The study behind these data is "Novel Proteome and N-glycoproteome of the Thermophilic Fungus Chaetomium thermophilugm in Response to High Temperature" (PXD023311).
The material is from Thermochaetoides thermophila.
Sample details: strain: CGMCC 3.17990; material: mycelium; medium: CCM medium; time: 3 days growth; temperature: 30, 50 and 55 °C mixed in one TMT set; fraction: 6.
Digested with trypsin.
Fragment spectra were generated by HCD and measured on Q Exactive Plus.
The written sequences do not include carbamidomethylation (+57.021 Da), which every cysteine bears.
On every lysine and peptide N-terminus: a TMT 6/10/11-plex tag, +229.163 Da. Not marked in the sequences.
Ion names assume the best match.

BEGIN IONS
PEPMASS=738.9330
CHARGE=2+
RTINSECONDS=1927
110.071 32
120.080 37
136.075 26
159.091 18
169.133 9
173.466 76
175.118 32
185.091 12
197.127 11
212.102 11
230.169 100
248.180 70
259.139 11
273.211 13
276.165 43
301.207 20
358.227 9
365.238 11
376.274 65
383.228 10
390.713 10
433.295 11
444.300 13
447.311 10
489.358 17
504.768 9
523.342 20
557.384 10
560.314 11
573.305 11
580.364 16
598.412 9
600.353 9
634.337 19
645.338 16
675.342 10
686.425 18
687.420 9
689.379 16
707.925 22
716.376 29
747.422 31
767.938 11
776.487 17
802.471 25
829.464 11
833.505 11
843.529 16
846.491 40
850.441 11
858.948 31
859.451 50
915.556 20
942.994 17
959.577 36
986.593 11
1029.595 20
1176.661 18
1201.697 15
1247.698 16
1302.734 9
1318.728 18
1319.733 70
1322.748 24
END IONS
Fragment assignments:
y1 +R: 175.118
y2 +T: 276.165
y7: 843.529
y9 +GE: 1029.595
y10 +F: 1176.661
b1 +A: 301.207
b4 +FGE: 634.337
b5 +L: 747.422
b6 +V: 846.491
b7 +L: 959.577
b9 +IE: 1201.697
b10 +T: 1302.734
y2-17: 259.139
a1: 273.211
immonium F: 120.080
intact tag: 230.169
Possible identities: {"AFGELVLIETR": 0.99}
Calculated mass: 1475.8551 Da
Error: -2.5 ppm
Share of listed intensity explained: 32%
Backbone bonds with an ion: 8 of 10
Source protein: Glutathione S-transferase-like protein (CTHT_0020140, G0S391)
Location: 209-219
Observed mass: 1475.851 Da
Residues whose order the peaks leave open: G3-E4, I8-E9